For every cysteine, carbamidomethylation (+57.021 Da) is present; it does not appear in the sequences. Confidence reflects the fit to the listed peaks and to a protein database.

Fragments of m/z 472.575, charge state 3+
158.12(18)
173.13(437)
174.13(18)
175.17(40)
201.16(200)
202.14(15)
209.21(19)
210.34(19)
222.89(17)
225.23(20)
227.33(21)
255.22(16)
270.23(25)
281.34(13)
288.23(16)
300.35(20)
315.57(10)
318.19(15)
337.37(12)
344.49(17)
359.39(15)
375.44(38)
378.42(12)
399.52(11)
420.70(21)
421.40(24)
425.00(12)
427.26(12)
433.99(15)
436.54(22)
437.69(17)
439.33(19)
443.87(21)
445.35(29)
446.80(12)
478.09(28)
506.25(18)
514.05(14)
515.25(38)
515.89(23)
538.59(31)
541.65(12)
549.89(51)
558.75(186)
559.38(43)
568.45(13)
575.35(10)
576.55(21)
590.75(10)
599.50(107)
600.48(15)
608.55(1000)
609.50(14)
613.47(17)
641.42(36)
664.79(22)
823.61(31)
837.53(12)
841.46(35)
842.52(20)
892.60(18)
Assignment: SLVSHSN[Deamidated]DLSSLR (confidence 0.90)
Bonds covered: 8 of 12
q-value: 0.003
Neutral mass: 1414.703 Da
What each peak is:
- y1, 175.17
- y3, 375.44
- y9^2, 515.25
- y10^2, 558.75
- y11^2, 608.55
- y12^2, 664.79
- b2, 201.16
- b8, 841.46
- b8^2, 421.40
- b9^2, 478.09
- y2-18, 270.23
- y4-17, 445.35
- y10-18^2, 549.89
- y11-18^2, 599.50
- a2, 173.13
- b8 isotope, 842.52

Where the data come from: Derived from Sus scrofa domesticus. Sample conditions: strain: Pietrain; material: epididymal spermatozoa; health: mature fertile; fraction: gel band 16; extract: SDS extraction, SDS-PAGE in-gel tryptic digest. Protease for the digest: trypsin. Fragment spectra were generated by CID and measured on LTQ Orbitrap Velos. Fragment m/z values are accurate only to about 0.5.